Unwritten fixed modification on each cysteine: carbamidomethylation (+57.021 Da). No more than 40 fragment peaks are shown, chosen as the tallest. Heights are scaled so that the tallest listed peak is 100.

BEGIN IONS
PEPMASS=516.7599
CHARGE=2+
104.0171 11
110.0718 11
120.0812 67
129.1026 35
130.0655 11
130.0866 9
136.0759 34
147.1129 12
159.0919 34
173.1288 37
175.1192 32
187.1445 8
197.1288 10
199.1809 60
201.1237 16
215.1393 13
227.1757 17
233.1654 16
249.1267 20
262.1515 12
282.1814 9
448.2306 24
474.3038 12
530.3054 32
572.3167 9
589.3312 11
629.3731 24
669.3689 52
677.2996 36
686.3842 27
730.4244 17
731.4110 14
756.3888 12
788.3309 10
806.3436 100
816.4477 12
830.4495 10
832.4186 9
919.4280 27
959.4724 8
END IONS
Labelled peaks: imm(W) (159.09), y1 (175.12), a2 (199.18), b2 (227.18), y2 (262.15), y3 (448.23), y5 (677.30), y6-H2O (788.33), y6 (806.34), y7 (919.43)
Hits:
- LLENDWSR 0.99
Modified residues: none | Share of listed intensity explained: 38% | Cleavages seen: 6 of 7 | Order taken from the database: N4-D5

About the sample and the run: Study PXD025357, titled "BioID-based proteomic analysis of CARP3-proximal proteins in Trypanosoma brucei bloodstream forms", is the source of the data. Biological source: Trypanosoma brucei. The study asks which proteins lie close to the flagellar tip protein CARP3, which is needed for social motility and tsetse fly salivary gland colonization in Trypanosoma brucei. Proteolysis was carried out with trypsin. The instrument used was Q Exactive. Where isotope peaks gave a fragment's charge, it was converted to its singly charged m/z.